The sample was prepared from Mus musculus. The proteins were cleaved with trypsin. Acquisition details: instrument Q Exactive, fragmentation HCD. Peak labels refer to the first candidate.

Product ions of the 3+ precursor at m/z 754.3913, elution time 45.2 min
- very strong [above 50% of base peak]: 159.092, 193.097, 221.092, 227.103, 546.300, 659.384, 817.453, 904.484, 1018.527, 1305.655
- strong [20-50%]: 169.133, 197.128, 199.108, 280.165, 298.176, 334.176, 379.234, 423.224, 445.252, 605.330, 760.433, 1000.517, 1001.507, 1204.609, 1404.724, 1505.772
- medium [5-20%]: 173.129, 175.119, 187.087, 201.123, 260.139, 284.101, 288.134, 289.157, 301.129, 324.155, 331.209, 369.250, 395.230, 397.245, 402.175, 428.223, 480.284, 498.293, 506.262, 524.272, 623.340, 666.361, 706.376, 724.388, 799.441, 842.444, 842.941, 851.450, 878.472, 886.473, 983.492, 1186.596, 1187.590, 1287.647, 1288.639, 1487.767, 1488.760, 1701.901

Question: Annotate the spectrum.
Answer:
| m/z | ion |
|---|---|
| 175.119 | y1 +R |
| 331.209 | y3 +GV |
| 445.252 | y4 +N |
| 546.300 | y5 +T |
| 659.384 | y6 +L |
| 760.433 | y7 +T |
| 817.453 | y8 +G |
| 904.484 | y9 +S |
| 1018.527 | y10 +N |
| 1204.609 | y11 +W |
| 1305.655 | y12 +T |
| 1404.724 | y13 +V |
| 1505.772 | y14 +T |
| 1701.901 | y16 +PV |
| 851.450 | y16 2+ |
| 221.092 | b2 +GY |
| 334.176 | b3 +L |
| 428.223 | y4-NH3 |
| 799.441 | y8-H2O |
| 886.473 | y9-H2O |
| 1000.517 | y10-H2O |
| 1001.507 | y10-NH3 |
| 1186.596 | y11-H2O |
| 1187.590 | y11-NH3 |
| 1287.647 | y12-H2O |
| 1288.639 | y12-NH3 |
| 1487.767 | y14-H2O |
| 842.444 | y16-H2O 2+ |
| 842.941 | y16-NH3 2+ |
| 193.097 | a2 |
| 169.133 | internal PV-CO |
| 173.129 | internal VT-CO |
| 197.128 | internal PV |
| 199.108 | internal PE-CO |
| 201.123 | internal VT |
| 227.103 | internal PE |
| 260.139 | internal TW-CO |
| 280.165 | internal PVT-H2O |
| 288.134 | internal TW |
| 298.176 | internal PVT |
| 301.129 | internal WN |
| 324.155 | internal PEP |
| 397.245 | internal PVTV |
| 402.175 | internal TWN |
| 423.224 | internal PEPV |
| 498.293 | internal PVTVT |
| 524.272 | internal PEPVT |
| 623.340 | internal PEPVTV |
| 159.092 | imm. W |
| 1488.760 | y14-H2O isotope |

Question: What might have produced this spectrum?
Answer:
* GYLPEPVTVTWNSGTLTNGVR, probability 0.99